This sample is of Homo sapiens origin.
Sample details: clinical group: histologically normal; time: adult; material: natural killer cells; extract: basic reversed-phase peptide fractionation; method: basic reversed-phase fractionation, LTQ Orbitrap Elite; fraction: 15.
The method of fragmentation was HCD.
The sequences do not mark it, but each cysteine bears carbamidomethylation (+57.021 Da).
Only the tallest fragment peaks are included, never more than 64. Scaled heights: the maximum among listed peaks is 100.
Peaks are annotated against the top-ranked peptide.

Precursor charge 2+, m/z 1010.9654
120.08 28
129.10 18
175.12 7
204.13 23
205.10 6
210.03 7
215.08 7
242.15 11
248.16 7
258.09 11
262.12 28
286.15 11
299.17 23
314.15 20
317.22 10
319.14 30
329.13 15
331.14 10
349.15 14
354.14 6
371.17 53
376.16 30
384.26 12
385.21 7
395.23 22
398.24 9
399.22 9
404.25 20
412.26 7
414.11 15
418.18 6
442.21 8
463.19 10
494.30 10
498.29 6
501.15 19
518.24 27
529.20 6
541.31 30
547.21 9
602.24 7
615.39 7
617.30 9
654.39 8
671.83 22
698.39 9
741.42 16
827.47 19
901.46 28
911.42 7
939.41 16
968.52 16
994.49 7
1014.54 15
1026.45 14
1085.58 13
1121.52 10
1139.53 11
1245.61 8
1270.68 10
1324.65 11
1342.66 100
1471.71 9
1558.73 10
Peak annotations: y2 +GK at 204.13, y3 +I at 317.22, y4 +S at 404.25, y5 +H at 541.31, y6 +L at 654.39, y7 +S at 741.42, y8 +C at 901.46, y9 +L at 1014.54, y10 +A at 1085.58, y11 +C at 1245.61, y12 +P at 1342.66, y12++ at 671.83, y13 +E at 1471.71, y14 +S at 1558.73, b2 +(+43.01)-AF at 262.12, b3 +G at 319.14, b4 +G at 376.16, b5 +S at 463.19, y1-H2O at 129.10, y12-H2O at 1324.65, internal-FG at 205.10, internal-PC at 258.09, internal-PCA at 329.13, internal-FGGS at 349.15, internal-PCAL at 442.21, internal-PCALC at 602.24, immonium F at 120.08
Suggested sequence: (+43.01)-AFGGSSEPCALCSLHSIGK
Match confidence: 99%
Mods: carbamylation on the N-terminus | Molecular formula: C84H133N25O29S2 | Monoisotopic mass: 2019.9142 Da | Matched intensity: 53% | Bonds covered: 16 of 18 | Observed mass: 2019.916 Da | Order taken from the database: A1-F2, G18-K19